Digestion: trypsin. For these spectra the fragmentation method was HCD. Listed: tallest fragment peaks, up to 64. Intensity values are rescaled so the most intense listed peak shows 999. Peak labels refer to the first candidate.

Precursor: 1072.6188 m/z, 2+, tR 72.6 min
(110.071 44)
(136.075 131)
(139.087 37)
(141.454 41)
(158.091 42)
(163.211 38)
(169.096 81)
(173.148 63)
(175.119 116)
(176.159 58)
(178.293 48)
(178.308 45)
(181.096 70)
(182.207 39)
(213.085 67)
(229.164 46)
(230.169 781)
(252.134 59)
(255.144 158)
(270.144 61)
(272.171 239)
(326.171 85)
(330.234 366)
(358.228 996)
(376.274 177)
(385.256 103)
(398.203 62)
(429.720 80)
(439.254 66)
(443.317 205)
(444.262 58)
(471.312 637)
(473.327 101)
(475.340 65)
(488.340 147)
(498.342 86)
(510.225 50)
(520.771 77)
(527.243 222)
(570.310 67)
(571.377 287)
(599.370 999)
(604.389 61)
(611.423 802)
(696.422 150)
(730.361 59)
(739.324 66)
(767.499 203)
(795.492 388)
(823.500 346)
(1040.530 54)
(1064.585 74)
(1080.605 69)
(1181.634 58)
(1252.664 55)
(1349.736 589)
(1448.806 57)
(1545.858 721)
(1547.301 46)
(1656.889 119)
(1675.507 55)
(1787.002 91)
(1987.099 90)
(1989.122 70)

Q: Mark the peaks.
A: [(158.091, "y(1)-NH3"), (169.096, "internal PA"), (175.119, "y(1)"), (213.085, "internal PD"), (230.169, "cleaved tag"), (252.134, "internal PAT-H2O"), (255.144, "y(2)-NH3"), (270.144, "internal PAT"), (272.171, "y(2)"), (326.171, "internal PDI"), (330.234, "a(1)"), (358.228, "b(1)"), (385.256, "y(3)"), (398.203, "internal PATQ"), (439.254, "internal PDII"), (443.317, "a(2)"), (471.312, "b(2)"), (498.342, "y(4)"), (527.243, "internal PATQE"), (571.377, "a(3)"), (599.370, "b(3)"), (611.423, "y(5)"), (696.422, "b(4)"), (767.499, "a(5)"), (795.492, "b(5)"), (823.500, "y(7)"), (1080.605, "y(9)"), (1349.736, "y(12)"), (1448.806, "y(13)"), (1545.858, "y(14)"), (1656.889, "y(15)-NH3"), (1787.002, "y(16)")]

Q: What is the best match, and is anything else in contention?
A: [TMT6plex]-QLQPVPATQEPDIILPR
Match confidence: 99%
Other possibilities: none

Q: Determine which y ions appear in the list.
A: y1, y2, y3, y4, y5, y7, y9, y12, y13, y14 and y16.

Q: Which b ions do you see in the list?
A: b1, b2, b3, b4 and b5.

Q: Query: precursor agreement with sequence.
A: The calculated m/z equals 1072.6175; accordingly, the error equals +1.2 ppm.